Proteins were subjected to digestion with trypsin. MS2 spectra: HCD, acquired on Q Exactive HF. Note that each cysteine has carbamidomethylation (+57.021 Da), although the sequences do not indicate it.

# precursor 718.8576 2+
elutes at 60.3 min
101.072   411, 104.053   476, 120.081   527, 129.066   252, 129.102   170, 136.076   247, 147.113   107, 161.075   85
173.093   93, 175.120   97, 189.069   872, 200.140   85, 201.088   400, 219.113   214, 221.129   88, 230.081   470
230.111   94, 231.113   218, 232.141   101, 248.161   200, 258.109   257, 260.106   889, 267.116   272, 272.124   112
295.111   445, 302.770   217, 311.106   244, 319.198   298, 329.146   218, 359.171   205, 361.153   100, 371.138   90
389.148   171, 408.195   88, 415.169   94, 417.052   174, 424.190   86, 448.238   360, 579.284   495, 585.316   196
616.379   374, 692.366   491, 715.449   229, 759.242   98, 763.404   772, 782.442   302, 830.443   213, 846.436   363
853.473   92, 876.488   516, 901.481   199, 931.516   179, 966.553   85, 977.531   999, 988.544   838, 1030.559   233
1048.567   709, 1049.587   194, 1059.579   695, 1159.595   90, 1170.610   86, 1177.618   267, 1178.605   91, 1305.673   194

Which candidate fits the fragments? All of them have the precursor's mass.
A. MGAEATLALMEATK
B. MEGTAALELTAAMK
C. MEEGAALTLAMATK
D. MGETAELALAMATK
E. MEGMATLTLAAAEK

Answer: A

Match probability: 0.99
Interpreted peaks:
101.07,GA-CO internal
104.05,imm M
129.07,GA internal
129.10,y1-H2O
147.11,y1
161.08,a2
173.09,AT internal
189.07,b2
201.09,AE internal
248.16,y2
258.11,GAE internal
260.11,b3
272.12,AEA internal
319.20,y3
329.15,GAEA internal
361.15,a4
371.14,b4-H2O
389.15,b4
448.24,y4
579.28,y5
692.37,y6
763.40,y7
876.49,y8
977.53,y9
1030.56,y10-H2O
1048.57,y10
1159.60,y11-H2O
1177.62,y11
1305.67,y13